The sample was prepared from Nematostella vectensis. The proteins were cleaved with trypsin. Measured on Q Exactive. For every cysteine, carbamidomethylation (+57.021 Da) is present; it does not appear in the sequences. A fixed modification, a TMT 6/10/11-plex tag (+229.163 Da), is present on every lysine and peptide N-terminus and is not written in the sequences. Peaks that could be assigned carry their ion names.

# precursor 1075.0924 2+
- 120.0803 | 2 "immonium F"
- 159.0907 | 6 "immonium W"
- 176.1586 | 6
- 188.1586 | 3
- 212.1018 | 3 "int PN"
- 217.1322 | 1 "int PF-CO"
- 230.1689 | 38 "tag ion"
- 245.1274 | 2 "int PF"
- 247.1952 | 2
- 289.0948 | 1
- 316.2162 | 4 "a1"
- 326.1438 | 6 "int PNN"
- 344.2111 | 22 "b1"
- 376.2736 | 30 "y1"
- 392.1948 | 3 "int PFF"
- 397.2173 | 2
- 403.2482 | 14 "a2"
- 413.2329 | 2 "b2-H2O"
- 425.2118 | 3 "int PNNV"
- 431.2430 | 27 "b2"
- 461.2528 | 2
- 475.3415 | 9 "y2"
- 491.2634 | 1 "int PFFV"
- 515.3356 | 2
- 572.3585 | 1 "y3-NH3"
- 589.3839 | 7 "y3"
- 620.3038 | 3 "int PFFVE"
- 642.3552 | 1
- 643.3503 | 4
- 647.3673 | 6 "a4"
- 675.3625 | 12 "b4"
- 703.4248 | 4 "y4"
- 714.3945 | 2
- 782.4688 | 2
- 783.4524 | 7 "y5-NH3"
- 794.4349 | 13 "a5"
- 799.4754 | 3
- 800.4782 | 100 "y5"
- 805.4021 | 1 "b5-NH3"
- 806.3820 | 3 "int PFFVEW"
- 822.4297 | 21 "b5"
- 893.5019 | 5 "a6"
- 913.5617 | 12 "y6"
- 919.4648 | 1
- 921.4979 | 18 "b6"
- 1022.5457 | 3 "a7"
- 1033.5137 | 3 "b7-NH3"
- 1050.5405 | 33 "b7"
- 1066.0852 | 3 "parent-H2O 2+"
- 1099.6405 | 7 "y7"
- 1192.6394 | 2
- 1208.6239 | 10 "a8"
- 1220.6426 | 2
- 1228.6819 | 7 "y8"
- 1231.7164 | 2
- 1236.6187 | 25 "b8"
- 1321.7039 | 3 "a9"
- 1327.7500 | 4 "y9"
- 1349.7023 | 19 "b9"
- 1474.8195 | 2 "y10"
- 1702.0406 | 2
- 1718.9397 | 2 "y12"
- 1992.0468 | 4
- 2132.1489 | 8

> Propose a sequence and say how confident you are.
NSPFFVEWIPNNVK (99%)

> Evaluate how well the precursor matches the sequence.
A theoretical m/z of 1075.0960 puts the error at -3.3 ppm.

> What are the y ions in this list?
y1, y2, y3, y4, y5, y6, y7, y8, y9, y10 and y12.

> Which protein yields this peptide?
Tubulin beta chain (NEMVEDRAFT_v1g196813, A7RGG3), residues 339 to 352.

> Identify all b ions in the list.
b1, b2, b4, b5, b6, b7, b8 and b9.